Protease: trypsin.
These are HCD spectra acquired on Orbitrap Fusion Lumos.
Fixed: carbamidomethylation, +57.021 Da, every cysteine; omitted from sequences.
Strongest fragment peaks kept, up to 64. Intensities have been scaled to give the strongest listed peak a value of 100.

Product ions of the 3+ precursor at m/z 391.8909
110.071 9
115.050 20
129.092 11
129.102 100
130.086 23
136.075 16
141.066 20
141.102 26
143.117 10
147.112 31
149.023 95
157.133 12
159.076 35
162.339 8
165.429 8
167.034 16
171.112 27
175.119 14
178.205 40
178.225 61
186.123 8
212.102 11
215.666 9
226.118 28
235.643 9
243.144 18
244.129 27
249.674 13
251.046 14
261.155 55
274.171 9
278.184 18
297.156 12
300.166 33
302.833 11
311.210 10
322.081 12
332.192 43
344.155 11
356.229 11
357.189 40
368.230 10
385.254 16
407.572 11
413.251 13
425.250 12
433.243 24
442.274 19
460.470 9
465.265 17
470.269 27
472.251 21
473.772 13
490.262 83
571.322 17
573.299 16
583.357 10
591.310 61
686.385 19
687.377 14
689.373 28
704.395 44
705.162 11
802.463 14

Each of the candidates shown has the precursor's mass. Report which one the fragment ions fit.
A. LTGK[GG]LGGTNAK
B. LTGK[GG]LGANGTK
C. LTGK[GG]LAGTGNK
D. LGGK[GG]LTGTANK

D, peptide LGGK[GG]LTGTANK.

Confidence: 0.99
What each peak is:
- 129.10: y1-18
- 130.09: y1-17
- 143.12: a2
- 147.11: y1
- 171.11: b2
- 235.64: b4^2+
- 243.14: y2-18
- 244.13: y2-17
- 261.16: y2
- 332.19: y3
- 344.16: int(GTAN)
- 357.19: int(GGK[GG])
- 413.25: int(GK[GG]L)
- 433.24: y4
- 442.27: a4
- 465.27: y8-17^2+
- 470.27: b4
- 472.25: y5-18
- 473.77: y8^2+
- 490.26: y5
- 573.30: y6-18
- 583.36: b5
- 591.31: y6
- 686.39: y7-18
- 687.38: y7-17
- 704.40: y7